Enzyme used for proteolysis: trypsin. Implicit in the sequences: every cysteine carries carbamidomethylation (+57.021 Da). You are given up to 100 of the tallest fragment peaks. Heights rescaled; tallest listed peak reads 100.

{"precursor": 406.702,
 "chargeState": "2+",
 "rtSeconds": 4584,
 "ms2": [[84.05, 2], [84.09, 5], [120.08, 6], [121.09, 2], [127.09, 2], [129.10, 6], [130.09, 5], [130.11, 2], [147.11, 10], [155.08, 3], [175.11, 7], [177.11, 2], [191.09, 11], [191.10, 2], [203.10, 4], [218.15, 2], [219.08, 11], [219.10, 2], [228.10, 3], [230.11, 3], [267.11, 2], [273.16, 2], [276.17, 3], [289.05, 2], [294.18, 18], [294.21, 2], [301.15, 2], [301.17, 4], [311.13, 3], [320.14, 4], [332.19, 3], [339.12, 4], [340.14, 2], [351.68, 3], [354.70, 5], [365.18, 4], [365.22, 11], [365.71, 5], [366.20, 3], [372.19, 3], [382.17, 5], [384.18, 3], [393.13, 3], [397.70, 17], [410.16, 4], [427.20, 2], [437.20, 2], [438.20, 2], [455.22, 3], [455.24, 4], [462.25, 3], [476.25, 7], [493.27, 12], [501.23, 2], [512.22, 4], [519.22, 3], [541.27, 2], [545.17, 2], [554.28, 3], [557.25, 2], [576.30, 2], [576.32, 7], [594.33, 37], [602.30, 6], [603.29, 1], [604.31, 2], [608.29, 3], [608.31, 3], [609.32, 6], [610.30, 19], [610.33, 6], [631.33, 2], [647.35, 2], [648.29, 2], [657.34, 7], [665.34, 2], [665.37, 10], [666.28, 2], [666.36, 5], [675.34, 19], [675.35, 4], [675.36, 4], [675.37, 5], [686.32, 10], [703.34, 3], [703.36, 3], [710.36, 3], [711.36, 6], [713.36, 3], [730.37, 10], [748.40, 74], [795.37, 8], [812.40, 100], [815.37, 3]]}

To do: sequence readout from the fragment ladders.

For precursor m/z 406.702 and charge 2+: neutral mass 811.389 Da.

For the y series, read from the C-terminus and start from water plus a proton (19.018):
y1 147.11: +128.09 = K
y2 294.18: +147.07 = F
y3 365.22: +71.04 = A
y4 493.27: +128.05 = Q
y5 594.33: +101.06 = T
y6 665.37: +71.04 = A
Subtract the last y ion from the whole peptide (MH+): 147.03 = M(+15.99)

Reading from the N-terminal end, the b series starts at a proton (1.007):
b2 219.08: +218.07 = a gap consistent with A + M(+15.99), or M + S
b? 519.22: +300.14 = a gap consistent with H + Y, or N + W
b? 666.28: +147.06 = F
Final b -> MH+ less water: 128.11 = K

M[Oxidation]ATQAFK, calculated mass 811.390 Da, is the peptide that was matched.

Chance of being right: 0.99
What each peak is: 594.33 -> y5; 294.18 -> y2; 397.70 -> precursor-H2O^2; 493.27 -> y4; 191.09 -> a2; 219.08 -> b2; 365.22 -> y3; 665.37 -> y6; 147.11 -> y1; 476.25 -> y4-NH3; 576.32 -> y5-H2O; 120.08 -> F immonium; 129.10 -> y1-H2O; 130.09 -> y1-NH3; 155.08 -> b2-CH4SO; 519.22 -> b5; 647.35 -> y6-H2O; 666.28 -> b6; 648.29 -> b6-H2O